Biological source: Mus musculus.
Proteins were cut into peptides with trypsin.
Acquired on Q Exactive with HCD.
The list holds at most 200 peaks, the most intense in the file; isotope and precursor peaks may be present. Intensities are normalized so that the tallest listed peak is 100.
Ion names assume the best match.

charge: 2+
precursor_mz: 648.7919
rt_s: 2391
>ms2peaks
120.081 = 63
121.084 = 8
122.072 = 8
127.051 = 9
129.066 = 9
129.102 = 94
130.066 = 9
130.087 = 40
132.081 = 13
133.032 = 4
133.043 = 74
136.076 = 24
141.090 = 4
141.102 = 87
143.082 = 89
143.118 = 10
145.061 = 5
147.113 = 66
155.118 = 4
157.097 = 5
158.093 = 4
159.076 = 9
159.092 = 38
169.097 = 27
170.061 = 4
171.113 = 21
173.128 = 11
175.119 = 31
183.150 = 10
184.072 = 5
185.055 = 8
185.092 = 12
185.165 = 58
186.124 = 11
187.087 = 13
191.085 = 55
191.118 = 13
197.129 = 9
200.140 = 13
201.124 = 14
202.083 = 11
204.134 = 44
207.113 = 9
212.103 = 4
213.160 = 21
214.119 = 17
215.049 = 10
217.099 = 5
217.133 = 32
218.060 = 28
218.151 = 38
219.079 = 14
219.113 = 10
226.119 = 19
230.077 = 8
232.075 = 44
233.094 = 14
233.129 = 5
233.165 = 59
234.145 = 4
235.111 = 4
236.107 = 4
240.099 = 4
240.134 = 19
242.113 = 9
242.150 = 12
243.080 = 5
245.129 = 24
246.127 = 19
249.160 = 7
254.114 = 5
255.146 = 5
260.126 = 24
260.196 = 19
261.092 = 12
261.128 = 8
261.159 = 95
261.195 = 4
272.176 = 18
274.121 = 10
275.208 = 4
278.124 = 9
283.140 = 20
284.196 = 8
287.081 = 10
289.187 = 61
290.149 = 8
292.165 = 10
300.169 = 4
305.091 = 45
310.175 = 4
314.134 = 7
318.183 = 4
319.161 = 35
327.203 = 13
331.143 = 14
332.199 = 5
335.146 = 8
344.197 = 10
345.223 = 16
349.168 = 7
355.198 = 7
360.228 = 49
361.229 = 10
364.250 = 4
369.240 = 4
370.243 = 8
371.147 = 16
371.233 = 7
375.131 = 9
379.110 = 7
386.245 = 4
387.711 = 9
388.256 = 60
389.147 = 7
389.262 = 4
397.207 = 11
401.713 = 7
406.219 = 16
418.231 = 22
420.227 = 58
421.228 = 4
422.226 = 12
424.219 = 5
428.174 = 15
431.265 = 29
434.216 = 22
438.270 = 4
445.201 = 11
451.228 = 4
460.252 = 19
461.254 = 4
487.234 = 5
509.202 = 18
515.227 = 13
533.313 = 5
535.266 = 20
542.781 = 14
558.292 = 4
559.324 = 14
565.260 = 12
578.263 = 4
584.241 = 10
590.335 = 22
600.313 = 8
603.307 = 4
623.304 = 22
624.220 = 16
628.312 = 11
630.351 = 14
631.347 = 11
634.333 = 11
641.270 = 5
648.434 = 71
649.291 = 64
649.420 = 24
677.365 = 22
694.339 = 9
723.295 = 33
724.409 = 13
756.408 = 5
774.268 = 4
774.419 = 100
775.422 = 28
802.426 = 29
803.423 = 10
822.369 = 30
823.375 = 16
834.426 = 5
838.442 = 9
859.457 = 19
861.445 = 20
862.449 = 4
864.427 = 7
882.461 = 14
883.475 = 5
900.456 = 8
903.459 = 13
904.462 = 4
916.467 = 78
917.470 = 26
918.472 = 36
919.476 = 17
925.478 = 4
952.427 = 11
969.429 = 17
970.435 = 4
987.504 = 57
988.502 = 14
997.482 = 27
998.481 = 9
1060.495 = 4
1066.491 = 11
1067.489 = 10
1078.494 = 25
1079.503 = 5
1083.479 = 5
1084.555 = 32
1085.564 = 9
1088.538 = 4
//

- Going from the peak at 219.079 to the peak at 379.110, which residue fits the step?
  The residue matching the gap of 160.031 is cysteine (C) with carbamidomethylation, residue mass 160.031.

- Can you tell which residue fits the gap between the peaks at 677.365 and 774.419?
  With a residue mass of 97.053, proline (P) matches the gap of 97.054.

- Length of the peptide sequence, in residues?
  Number of residues: 12.

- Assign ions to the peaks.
  y(1) (147.113); y(2) (260.196); y(3) (420.227); y(4) (533.313); y(5) (590.335); y(6) (677.365); y(7) (774.419); y(7)++ (387.711); y(8) (861.445); y(9) (918.472); y(10) (1078.494); b(2) (219.079); b(3) (379.110); y(1)-H2O (129.102); y(1)-NH3 (130.087); y(7)-H2O (756.408); y(8)-H2O++ (422.226); y(9)-H2O (900.456); y(9)-NH3++ (451.228); y(10)-H2O (1060.495); a(2) (191.085); immonium C(cam) (133.043); y(3) iso1 (421.228); y(7) iso1 (775.422); y(8) iso1 (862.449); y(9) iso1 (919.476); y(10) iso1 (1079.503)

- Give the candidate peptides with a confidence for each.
  SMC[Carbamidomethyl]GSPSGIC[Carbamidomethyl]LK [0.99]

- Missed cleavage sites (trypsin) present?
  None.

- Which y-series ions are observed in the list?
  y1, y2, y3, y4, y5, y6, y7, y8, y9 and y10.